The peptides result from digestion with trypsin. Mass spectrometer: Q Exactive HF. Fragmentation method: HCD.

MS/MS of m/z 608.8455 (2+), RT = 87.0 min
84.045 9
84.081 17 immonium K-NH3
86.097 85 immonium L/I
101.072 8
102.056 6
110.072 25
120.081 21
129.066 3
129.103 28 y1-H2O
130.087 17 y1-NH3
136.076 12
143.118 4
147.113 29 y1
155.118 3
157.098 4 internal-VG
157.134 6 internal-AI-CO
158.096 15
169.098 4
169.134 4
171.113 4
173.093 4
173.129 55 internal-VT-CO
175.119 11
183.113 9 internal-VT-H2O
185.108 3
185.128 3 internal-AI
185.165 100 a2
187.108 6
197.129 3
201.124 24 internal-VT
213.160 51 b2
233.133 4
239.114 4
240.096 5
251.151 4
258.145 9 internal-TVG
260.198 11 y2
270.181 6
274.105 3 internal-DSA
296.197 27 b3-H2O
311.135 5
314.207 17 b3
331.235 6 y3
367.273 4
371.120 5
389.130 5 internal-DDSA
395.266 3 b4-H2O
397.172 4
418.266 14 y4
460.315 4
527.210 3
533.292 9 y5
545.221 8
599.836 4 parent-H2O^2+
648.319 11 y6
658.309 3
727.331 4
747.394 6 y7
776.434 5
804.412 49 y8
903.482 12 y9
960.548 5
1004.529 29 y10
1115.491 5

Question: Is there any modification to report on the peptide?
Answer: None.

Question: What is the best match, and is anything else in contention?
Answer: LVTVGVDDSAIK, very high, 99%

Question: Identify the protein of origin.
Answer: Centromere/kinetochore protein zw10 homolog (czw-1, Q19642, Caenorhabditis elegans), residues 407 to 418.

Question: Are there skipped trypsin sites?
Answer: No.

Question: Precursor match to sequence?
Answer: Referenced to the computed m/z of 608.8428, the error is +4.4 ppm.

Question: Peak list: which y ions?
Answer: y1, y2, y3, y4, y5, y6, y7, y8, y9 and y10.